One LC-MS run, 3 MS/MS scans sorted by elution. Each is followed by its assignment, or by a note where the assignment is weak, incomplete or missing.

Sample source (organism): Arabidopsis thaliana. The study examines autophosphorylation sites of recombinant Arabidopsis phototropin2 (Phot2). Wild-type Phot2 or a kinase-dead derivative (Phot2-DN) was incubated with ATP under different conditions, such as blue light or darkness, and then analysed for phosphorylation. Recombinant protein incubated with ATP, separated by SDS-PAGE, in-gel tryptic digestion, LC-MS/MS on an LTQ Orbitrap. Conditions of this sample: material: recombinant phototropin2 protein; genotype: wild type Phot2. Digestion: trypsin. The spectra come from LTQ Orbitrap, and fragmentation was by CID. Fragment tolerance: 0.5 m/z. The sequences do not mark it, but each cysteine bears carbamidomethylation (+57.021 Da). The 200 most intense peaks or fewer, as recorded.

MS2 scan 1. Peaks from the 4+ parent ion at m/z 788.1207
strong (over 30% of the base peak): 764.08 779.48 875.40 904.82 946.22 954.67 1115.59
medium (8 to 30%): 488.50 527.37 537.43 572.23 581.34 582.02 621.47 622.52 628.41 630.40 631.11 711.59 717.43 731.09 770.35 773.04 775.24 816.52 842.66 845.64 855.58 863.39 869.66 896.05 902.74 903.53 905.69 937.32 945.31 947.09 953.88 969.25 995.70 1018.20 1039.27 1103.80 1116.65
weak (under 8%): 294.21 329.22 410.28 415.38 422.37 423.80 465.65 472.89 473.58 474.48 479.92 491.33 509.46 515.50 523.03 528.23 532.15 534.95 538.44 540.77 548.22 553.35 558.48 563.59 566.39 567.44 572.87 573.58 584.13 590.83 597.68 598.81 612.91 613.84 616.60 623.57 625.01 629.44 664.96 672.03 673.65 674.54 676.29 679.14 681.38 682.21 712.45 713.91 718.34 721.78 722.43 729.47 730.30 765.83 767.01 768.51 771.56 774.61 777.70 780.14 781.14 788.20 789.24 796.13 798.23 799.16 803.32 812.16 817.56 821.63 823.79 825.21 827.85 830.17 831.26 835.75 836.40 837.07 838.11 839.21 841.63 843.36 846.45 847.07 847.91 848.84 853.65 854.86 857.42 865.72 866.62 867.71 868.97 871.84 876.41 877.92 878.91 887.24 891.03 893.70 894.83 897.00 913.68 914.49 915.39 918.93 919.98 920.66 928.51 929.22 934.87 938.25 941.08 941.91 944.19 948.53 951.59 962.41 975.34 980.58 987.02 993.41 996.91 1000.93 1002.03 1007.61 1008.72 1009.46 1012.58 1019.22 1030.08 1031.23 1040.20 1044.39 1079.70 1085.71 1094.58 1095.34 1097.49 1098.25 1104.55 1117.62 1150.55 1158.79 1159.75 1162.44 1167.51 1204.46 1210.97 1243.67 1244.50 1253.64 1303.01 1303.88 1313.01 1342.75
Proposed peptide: HRKS[Phospho]QVQESVSNDTMVKPDSSTTPTPGR [medium]
Explained peaks: 294.21 [b(2)], 329.22 [y(3)], 422.37 [b(3)], 488.50 [b(8)-H3PO4^2], 491.33 [b(4)-H3PO4], 527.37 [y(5)], 528.23 [y(5) 13C], 537.43 [b(8)^2], 622.52 [y(12)^2], 628.41 [y(6)], 629.44 [y(6) 13C], 630.40 [b(10)^2], 711.59 [b(18)^3 or y(7)-H2O], 717.43 [b(5)], 729.47 [y(7)], 731.09 [b(12)^2], 764.08 [p-H3PO4^4], 816.52 [y(8) or b(6)], 845.64 [y(16)^2], 855.58 [b(15)-H3PO4^2], 875.40 [b(23)^3], 902.74 [y(17)^2], 903.53 [y(9)], 904.82 [b(15)^2 or b(16)-H3PO4^2], 946.22 [y(18)^2], 953.88 [b(16)^2], 969.25 [b(17)-H3PO4^2], 995.70 [y(19)^2], 1018.20 [b(17)^2], 1039.27 [y(20)^2], 1103.80 [y(21)^2], 1115.59 [y(11)], 1116.65 [y(11) 13C], 1243.67 [y(12)], 1244.50 [y(12) 13C]

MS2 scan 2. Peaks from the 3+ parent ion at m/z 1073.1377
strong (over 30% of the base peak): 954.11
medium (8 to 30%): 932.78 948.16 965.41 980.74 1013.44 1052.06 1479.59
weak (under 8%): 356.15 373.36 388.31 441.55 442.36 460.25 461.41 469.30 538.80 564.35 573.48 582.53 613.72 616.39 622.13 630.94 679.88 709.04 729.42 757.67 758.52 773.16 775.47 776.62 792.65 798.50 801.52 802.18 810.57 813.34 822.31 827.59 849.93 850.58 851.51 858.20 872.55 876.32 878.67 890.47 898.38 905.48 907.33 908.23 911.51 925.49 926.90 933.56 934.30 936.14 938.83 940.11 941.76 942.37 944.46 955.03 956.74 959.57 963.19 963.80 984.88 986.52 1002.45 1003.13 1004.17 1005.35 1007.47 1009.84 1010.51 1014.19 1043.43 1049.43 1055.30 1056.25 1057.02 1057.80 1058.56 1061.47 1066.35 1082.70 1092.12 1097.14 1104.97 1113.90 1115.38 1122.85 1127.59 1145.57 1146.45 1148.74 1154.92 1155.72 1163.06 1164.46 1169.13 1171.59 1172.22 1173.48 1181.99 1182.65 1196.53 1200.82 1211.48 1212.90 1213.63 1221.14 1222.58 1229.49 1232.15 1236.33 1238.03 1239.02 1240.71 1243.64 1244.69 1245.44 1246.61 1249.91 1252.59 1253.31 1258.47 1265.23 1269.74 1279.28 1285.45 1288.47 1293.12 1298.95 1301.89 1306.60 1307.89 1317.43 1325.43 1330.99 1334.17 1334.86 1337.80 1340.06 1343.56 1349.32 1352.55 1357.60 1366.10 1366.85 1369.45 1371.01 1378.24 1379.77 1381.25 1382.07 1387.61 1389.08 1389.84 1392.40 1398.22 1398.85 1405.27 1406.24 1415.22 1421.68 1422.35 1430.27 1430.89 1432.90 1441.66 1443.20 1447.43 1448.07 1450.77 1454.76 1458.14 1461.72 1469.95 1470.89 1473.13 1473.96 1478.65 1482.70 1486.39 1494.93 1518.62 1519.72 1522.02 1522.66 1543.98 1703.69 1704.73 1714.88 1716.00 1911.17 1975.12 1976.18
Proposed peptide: MEPEELM[Oxidation]LSTEVIGQRDS[Phospho]WDLSDRER [fairly high]
Explained peaks: 388.31 [y(6)^2], 460.25 [y(3)], 461.41 [y(3) 13C], 573.48 [y(9)-H3PO4^2], 729.42 [b(6)], 775.47 [y(6)], 776.62 [y(6) 13C], 850.58 [y(13)^2], 954.11 [y(23)^3 or y(24)-H3PO4^3], 956.74 [y(15)^2], 980.74 [y(24)-H2O^3], 1122.85 [y(19)-H3PO4^2], 1164.46 [b(19)^2], 1171.59 [y(19)^2], 1243.64 [y(9)], 1244.69 [y(9) 13C], 1245.44 [y(20)^2], 1301.89 [y(21)^2], 1366.10 [y(22)^2], 1379.77 [b(23)^2], 1430.27 [y(24)-H3PO4^2], 1479.59 [y(24)^2], 1518.62 [b(13)], 1519.72 [b(13) 13C]

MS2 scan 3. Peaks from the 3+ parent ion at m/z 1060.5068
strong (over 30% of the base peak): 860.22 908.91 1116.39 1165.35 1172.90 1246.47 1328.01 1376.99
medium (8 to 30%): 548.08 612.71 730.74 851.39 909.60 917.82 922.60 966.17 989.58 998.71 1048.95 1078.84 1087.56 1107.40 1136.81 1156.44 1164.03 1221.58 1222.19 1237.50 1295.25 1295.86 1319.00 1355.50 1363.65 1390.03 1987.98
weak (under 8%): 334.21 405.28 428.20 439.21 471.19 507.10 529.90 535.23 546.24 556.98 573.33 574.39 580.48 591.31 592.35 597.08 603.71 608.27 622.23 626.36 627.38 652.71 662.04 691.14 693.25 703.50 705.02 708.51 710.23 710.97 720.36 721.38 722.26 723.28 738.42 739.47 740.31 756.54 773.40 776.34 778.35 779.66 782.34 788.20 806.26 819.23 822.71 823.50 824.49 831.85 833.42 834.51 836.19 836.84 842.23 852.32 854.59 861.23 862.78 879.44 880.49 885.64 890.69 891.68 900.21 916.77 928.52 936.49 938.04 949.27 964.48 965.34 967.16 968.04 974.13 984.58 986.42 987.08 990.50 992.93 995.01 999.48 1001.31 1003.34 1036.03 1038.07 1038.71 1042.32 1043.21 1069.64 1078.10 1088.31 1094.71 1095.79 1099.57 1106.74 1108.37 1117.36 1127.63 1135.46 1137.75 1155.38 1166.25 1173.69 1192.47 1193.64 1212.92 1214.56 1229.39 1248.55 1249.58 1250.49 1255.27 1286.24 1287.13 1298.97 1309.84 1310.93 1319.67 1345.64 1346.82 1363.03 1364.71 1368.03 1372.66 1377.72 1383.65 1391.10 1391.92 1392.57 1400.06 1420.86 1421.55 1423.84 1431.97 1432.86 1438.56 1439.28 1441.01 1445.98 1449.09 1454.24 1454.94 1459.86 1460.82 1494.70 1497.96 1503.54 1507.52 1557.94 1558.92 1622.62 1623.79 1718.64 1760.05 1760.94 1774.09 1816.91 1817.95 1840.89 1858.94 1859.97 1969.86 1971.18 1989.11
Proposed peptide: GELQYFIGVQLDGSDHVEPLQNRLS[Phospho]ER [fairly high]
Explained peaks: 548.08 [y(9)-H3PO4^2 or y(8)^2], 591.31 [b(5)], 721.38 [b(6)-NH3], 730.74 [y(12)-H3PO4^2], 738.42 [b(6)], 788.20 [y(13)-H3PO4^2], 833.42 [b(7)-H2O], 834.51 [b(7)-H2O 13C], 851.39 [b(7)], 852.32 [b(7) 13C], 860.22 [y(15)-H3PO4^2], 908.91 [y(15)^2], 917.82 [y(16)-H3PO4^2], 965.34 [y(7)-NH3], 966.17 [y(25)-H3PO4^3 or y(16)^2], 989.58 [b(9)-H2O], 998.71 [y(25)^3], 1038.07 [y(18)-H3PO4^2], 1043.21 [b(19)^2], 1094.71 [y(9)-H3PO4], 1095.79 [y(9)-H3PO4 13C], 1116.39 [y(20)-H3PO4^2], 1135.46 [b(10)], 1136.81 [y(19)^2], 1156.44 [y(20)-H2O^2 or y(20)-NH3^2], 1164.03 [b(21)^2], 1165.35 [y(20)^2], 1172.90 [y(21)-H3PO4^2], 1192.47 [y(9)], 1193.64 [y(9) 13C], 1221.58 [y(21)^2], 1246.47 [y(22)-H3PO4^2], 1248.55 [b(11)], 1249.58 [b(11) 13C], 1295.25 [y(22)^2], 1328.01 [y(23)-H3PO4^2], 1355.50 [b(24)^2], 1363.65 [b(12)], 1364.71 [b(12) 13C], 1376.99 [y(23)^2], 1390.03 [b(25)-H3PO4^2], 1391.92 [y(24)-H3PO4^2], 1454.24 [b(26)-H3PO4^2], 1459.86 [y(12)-H3PO4], 1460.82 [y(12)-H3PO4 13C], 1557.94 [y(12)], 1558.92 [y(12) 13C], 1622.62 [b(15)], 1623.79 [b(15) 13C], 1816.91 [y(15)], 1817.95 [y(15) 13C], 1858.94 [b(17)], 1859.97 [b(17) 13C], 1987.98 [b(18)], 1989.11 [b(18) 13C]